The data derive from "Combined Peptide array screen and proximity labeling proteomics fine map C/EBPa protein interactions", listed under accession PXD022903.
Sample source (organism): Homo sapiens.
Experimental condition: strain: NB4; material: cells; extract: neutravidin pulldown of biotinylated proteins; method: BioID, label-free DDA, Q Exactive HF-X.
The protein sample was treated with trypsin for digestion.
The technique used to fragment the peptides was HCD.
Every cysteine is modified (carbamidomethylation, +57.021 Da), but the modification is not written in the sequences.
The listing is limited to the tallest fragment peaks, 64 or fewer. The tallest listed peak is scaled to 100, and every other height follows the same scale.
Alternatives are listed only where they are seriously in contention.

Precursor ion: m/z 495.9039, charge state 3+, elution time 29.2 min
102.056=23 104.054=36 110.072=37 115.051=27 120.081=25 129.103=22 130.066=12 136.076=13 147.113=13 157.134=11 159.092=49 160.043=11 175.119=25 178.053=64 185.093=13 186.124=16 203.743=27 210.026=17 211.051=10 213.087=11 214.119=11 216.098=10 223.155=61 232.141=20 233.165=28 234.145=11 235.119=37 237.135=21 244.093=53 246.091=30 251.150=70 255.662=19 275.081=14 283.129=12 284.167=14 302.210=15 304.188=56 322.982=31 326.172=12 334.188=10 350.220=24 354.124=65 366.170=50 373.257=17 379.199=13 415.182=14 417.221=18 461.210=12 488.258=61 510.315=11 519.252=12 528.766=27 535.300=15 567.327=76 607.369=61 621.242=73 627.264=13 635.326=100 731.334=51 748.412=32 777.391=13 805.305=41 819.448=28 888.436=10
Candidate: MNVNCNSVPHVSK - 90%
PTMs: only the fixed ones; Chemical formula: C60H100N20O20S2; Calculated monoisotopic mass: 1484.6864 Da; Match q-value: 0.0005; Source protein: Outer kinetochore KNL1 complex subunit KNL1 (KNL1, Q8NG31); Measured neutral mass: 1484.690 Da; Order taken from the database: M1-N2, V3-V8, P9-V11
Fragment assignments: 147.113 y1; 234.145 y2; 567.327 y5; 284.167 y5++; 246.091 b2; 129.103 y1-H2O; 104.054 immonium M; 110.072 immonium H